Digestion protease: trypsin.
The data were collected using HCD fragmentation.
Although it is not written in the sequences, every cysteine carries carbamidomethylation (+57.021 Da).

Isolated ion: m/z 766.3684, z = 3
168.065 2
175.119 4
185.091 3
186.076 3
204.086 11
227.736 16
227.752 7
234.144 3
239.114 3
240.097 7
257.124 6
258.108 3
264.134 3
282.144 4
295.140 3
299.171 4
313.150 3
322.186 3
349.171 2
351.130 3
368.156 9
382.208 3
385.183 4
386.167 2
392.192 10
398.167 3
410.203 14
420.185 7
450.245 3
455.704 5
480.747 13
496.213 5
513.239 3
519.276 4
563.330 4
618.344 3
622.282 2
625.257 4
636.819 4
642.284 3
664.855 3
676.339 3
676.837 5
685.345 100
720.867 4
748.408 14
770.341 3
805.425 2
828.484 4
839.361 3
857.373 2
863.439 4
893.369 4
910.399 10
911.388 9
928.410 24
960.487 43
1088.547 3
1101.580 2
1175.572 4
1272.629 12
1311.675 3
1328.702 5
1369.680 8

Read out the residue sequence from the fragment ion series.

Since the precursor at m/z 766.3684 has charge 3+, its neutral mass is 2296.083 Da.

In the y series, reading runs from the C-terminus and begins at water plus a proton (19.018):
y1 175.119: +156.101 = R
y2 322.186: +147.067 = F
y3 450.245: +128.059 = Q
y4 563.330: +113.085 = L/I
y6 748.408: +185.078 = a gap consistent with A + N, or G + Q
y7 863.439: +115.031 = D
y8 960.487: +97.048 = P
y9 1088.547: +128.060 = Q
y10 1175.572: +87.025 = S
y11 1272.629: +97.057 = P
y12 1369.680: +97.051 = P
Final y -> MH+: 927.41 = a gap, not read here

b ladder as read from the N-terminus, with a proton (1.007) as the base:
b2 257.124: +256.117 = a mass that would fit Q + Q
b3 385.183: +128.059 = Q
b4 513.239: +128.056 = Q
b5 642.284: +129.045 = E
b6 770.341: +128.057 = Q
b7 857.373: +87.032 = S
b8 928.410: +71.037 = A

Partial sequence: {256.117}QQEQSAPPSQPD{185.078}LQFR. L = Leu or Ile.

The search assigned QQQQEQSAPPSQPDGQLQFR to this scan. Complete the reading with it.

The gap of 256.117 is QQ, calculated 256.117.
The gap of 185.078 is GQ, calculated 185.080.
Peptide mass: 2296.083 Da (calculated).

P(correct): 99%
Peak annotations:
| m/z | ion |
|---|---|
| 175.119 | y1 |
| 322.186 | y2 |
| 450.245 | y3 |
| 563.330 | y4 |
| 748.408 | y6 |
| 863.439 | y7 |
| 960.487 | y8 |
| 480.747 | y8²⁺ |
| 1088.547 | y9 |
| 1175.572 | y10 |
| 1272.629 | y11 |
| 636.819 | y11²⁺ |
| 1369.680 | y12 |
| 685.345 | y12²⁺ |
| 720.867 | y13²⁺ |
| 257.124 | b2 |
| 385.183 | b3 |
| 513.239 | b4 |
| 642.284 | b5 |
| 770.341 | b6 |
| 857.373 | b7 |
| 928.410 | b8 |
| 676.339 | y12-H2O²⁺ |
| 676.837 | y12-NH3²⁺ |
| 239.114 | b2-H2O |
| 240.097 | b2-NH3 |
| 368.156 | b3-NH3 |
| 496.213 | b4-NH3 |
| 625.257 | b5-NH3 |
| 839.361 | b7-H2O |
| 910.399 | b8-H2O |
| 911.388 | b8-NH3 |
| 185.091 | internal PS |
| 258.108 | internal QE |
| 264.134 | internal PPS-H2O |
| 282.144 | internal PPS |
| 295.140 | internal PSQ-H2O |
| 299.171 | internal GQL |
| 313.150 | internal PSQ |
| 386.167 | internal QQE |
| 398.167 | internal QPDG |
| 410.203 | internal PPSQ |
| 622.282 | internal PPSQPD |